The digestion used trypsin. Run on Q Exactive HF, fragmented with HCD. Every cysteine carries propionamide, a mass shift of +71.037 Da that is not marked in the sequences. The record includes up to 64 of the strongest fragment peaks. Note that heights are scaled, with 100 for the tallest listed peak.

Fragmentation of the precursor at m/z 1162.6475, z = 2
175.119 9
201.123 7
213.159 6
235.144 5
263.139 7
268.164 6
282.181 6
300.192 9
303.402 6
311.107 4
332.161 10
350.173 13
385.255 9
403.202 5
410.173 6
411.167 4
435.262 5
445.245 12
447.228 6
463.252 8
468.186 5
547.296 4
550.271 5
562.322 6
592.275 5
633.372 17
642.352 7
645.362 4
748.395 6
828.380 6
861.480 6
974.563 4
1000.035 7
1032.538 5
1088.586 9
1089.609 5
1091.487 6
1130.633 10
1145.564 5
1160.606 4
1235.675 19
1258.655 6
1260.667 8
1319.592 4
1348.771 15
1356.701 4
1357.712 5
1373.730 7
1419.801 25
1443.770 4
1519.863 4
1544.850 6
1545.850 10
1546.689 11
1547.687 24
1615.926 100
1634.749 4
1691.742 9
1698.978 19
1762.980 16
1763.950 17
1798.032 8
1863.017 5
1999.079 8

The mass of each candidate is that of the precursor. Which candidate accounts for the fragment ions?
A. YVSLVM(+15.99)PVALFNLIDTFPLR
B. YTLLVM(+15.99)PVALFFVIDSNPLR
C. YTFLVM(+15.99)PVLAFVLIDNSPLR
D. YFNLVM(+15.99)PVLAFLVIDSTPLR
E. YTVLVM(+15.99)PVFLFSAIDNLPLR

A

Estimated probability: 99%
Annotated peaks: y1 = 175.12 | y3 = 385.26 | y5 = 633.37 | y6 = 748.40 | y7 = 861.48 | y8 = 974.56 | y10 = 1235.68 | y11 = 1348.77 | y12 = 1419.80 | y14 = 1615.93 | y15 = 1762.98 | b2 = 263.14 | b3 = 350.17 | b4 = 463.25 | b5 = 562.32 | b10 = 1089.61 | y16-CH4SO = 1798.03 | b3-H2O = 332.16 | b4-H2O = 445.25 | b6-CH4SO = 645.36 | a2 = 235.14 | a4 = 435.26 | prec-CH4SO 2+ = 1130.63 | SL internal = 201.12 | LV internal = 213.16 | PVA internal = 268.16 | VSL-H2O internal = 282.18 | VSL internal = 300.19 | SLVM(+15.99) internal = 447.23